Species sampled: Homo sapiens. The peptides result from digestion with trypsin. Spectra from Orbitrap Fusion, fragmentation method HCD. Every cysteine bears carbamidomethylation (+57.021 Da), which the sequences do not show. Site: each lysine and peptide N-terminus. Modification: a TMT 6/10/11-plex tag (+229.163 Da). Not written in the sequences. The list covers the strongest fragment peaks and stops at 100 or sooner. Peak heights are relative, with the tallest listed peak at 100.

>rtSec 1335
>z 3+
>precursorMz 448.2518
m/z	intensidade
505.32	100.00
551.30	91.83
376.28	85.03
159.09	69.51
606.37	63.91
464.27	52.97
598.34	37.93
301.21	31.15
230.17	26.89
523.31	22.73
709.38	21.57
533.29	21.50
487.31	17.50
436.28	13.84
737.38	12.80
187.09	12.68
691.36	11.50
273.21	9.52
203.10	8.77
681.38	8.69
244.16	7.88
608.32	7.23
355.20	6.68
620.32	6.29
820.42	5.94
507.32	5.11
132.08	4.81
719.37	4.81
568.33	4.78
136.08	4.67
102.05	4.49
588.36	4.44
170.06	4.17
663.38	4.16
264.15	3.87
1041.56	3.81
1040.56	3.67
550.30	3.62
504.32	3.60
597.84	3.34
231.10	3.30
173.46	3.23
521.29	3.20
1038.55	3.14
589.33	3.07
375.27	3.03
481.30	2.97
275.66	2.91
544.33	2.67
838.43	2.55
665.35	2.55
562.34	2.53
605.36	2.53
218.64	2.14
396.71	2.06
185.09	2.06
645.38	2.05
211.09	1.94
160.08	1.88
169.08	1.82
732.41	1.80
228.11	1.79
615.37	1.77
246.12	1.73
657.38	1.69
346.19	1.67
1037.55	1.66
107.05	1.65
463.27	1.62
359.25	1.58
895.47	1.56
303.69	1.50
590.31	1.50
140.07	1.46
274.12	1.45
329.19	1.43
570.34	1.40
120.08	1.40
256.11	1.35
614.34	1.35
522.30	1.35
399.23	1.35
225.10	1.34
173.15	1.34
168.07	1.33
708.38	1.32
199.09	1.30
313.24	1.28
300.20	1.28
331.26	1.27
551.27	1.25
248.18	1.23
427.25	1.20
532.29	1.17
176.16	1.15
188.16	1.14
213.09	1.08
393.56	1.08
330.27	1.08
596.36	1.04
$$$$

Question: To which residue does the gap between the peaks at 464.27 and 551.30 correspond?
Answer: Gap: 87.03 | Match: serine (S) | Residue mass: 87.03

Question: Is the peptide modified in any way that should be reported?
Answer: No.

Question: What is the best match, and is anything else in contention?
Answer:
* AYSWTEK (99%)

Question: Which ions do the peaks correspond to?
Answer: 102.05 [immonium E], 136.08 [immonium Y], 159.09 [immonium W], 203.10 [int(TE-CO)], 213.09 [int(TE-H2O)], 230.17 [whole tag], 231.10 [int(TE)], 244.16 [y2-H2O(2+)], 246.12 [int(SW-CO)], 256.11 [int(SW-H2O)], 273.21 [a1], 274.12 [int(SW)], 301.21 [b1], 303.69 [y3(2+)], 359.25 [y1-NH3], 376.28 [y1], 436.28 [a2], 464.27 [b2], 487.31 [y2-H2O], 505.32 [y2], 523.31 [a3], 533.29 [b3-H2O], 551.30 [b3], 588.36 [y3-H2O], 606.37 [y3], 709.38 [a4], 719.37 [b4-H2O], 737.38 [b4], 820.42 [b5-H2O], 838.43 [b5]